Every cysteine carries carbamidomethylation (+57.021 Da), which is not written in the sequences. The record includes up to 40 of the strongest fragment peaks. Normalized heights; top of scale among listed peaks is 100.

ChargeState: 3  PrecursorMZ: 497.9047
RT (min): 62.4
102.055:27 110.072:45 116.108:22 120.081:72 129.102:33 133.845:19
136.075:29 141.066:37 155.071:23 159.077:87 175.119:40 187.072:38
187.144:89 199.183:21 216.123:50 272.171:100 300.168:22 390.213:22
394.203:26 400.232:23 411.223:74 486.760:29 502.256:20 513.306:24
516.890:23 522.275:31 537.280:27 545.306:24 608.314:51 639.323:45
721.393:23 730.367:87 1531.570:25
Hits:
1. GEEGFK[GG]GCLQPR: very strong, 99%
Elemental formula: C62H98N20O21S
Calculated monoisotopic mass: 1490.6936 Da
Precursor mass error: -0.9 ppm
Share of listed intensity explained: 40%
Backbone bonds with an ion: 7 of 11
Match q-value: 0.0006
Protein match: PHD and RING finger domain-containing protein 1 (PHRF1, Q9P1Y6)
Protein positions: 551-562
Species: Homo sapiens
Neutral mass: 1490.692 Da
Residues whose order the peaks leave open: G1-E2, E3-F5, G7-C8
Fragment ions:
102.055:27[immonium E] 110.072:45[?] 116.108:22[?] 120.081:72[immonium F] 129.102:33[?] 133.845:19[?]
136.075:29[?] 141.066:37[?] 155.071:23[?] 159.077:87[a2] 175.119:40[y1] 187.072:38[b2]
187.144:89[?] 199.183:21[?] 216.123:50[?] 272.171:100[y2] 300.168:22[?] 390.213:22[?]
394.203:26[?] 400.232:23[y3] 411.223:74[?] 486.760:29[y7 2+] 502.256:20[?] 513.306:24[y4]
516.890:23[?] 522.275:31[?] 537.280:27[?] 545.306:24[?] 608.314:51[?] 639.323:45[?]
721.393:23[?] 730.367:87[y6] 1531.570:25[?]

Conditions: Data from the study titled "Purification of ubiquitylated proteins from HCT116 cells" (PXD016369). The sample was taken from Homo sapiens. Protein digestion was performed with trypsin. Data were collected on Q Exactive.